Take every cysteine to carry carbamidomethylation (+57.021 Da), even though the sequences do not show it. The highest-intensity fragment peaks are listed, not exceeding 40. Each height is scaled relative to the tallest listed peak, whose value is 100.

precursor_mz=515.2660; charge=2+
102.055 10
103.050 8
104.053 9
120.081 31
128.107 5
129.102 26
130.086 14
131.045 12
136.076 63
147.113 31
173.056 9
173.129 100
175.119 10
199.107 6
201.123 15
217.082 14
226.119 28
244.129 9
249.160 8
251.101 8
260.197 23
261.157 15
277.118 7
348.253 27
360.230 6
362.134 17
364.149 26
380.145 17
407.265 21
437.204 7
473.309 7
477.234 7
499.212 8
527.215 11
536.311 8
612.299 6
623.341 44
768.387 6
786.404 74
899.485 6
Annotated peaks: y1+ +K (147.113), y2+ +L (260.197), y3+ +F (407.265), y4+ +E (536.311), y5+ +S (623.341), y6+ +Y (786.404), y7+ +I (899.485), b1+ +[+43.0058]-S (131.045), b2+ +I (244.129), y1-H2O+ (129.102), y1-NH3+ (130.086), y6-H2O+ (768.387), b2-H2O+ (226.119), a1+ (103.050), internal SE (217.082), internal YS (251.101), internal EF (277.118), internal YSE-H2O (362.134), internal SEF (364.149), internal YSE (380.145), internal SEFL (477.234), internal YSEF (527.215), Imm-E (102.055), Imm-F (120.081), Imm-Y (136.076)
Candidate sequences:
1) [+43.0058]-SIYSEFLK: very high, 99%
Theoretical neutral mass: 1028.5179 Da
Species: Homo sapiens

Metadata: The specimen is from Homo sapiens. The sample: material: liver tissue; method: LC-MS/MS, Q Exactive HF. The proteins had been digested by trypsin. The fragments were produced by HCD.